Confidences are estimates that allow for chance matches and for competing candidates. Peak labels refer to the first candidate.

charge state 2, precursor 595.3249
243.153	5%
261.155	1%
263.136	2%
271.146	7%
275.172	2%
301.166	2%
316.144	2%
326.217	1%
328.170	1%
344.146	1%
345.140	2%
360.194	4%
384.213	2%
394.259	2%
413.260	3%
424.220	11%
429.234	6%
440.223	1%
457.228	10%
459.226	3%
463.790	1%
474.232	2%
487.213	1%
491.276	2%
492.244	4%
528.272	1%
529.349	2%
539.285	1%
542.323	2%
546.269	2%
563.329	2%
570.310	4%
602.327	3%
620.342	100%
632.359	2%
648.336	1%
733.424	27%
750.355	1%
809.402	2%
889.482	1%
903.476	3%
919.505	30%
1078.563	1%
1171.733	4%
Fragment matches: 261.16 = y3 | 424.22 = y4 | 620.34 = y6 | 733.42 = y7 | 919.51 = y8 | 271.15 = b2 | 457.23 = b3 | 570.31 = b4 | 243.15 = a2 | 429.23 = a3 | 360.19 = int PVY | 474.23 = int PVYGG
Best match: [+26.0157]-LMWIPVYGGK
Estimated probability: 0.85
Runners-up: something else (0.15)
Modified residues: an acetaldehyde adduct on the N-terminus | Calculated monoisotopic mass: 1188.6365 Da | Precursor error: -1.1 ppm | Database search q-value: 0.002 | From protein: Collagen alpha-1(XIV) chain (COL14A1, Q05707) | Species: Homo sapiens | Neutral mass: 1188.635 Da

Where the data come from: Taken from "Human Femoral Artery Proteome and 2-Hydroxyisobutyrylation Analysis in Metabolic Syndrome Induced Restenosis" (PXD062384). The biological source of the sample is Homo sapiens. Protease for the digest: trypsin. MS used: timsTOF Pro. Note that fragments of known charge are reported as if singly charged.